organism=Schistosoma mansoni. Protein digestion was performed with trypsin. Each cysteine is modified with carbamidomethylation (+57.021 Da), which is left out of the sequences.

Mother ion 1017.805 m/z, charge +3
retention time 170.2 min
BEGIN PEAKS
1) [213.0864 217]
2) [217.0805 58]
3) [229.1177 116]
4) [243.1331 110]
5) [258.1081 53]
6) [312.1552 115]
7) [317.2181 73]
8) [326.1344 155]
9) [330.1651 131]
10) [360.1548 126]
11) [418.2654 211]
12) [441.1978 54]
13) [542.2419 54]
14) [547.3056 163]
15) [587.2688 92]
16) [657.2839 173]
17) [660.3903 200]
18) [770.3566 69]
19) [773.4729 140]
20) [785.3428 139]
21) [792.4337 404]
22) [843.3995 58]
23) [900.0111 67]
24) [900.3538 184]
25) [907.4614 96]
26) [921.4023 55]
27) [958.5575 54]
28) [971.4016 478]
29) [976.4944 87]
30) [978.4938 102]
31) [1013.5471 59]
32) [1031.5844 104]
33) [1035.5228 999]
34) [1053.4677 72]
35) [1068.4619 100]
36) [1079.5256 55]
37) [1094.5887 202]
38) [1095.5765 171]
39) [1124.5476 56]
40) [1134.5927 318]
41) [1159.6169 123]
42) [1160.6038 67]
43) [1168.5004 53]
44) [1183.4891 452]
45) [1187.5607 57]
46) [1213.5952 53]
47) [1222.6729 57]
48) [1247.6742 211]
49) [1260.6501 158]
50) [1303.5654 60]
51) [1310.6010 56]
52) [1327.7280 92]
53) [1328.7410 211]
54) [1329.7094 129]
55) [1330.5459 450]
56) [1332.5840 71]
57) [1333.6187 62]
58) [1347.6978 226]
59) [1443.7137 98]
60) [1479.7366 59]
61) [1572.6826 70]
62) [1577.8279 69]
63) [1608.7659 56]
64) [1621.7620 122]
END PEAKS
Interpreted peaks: y3 +GIK 317.2181, y4 +T 418.2654, y5 +E 547.3056, y6 +L 660.3903, y7 +I 773.4729, y10 +EQE 1159.6169, y11 +T 1260.6501, y12 +S 1347.6978, b6 657.2839, b7 +Q 785.3428, b8 +D 900.3538, b9 +A 971.4016, b10 +P 1068.4619, b11 +D 1183.4891, b12 +F 1330.5459, b14 +IE 1572.6826, y9-NH3 1013.5471, y20-H2O++ 1124.5476, PDF internal 360.1548
Sequences that fit:
#1 MMSGIHQDAPDFIEMSTEQEILETGIK picked at isotope +1 (more likely than not, 65%)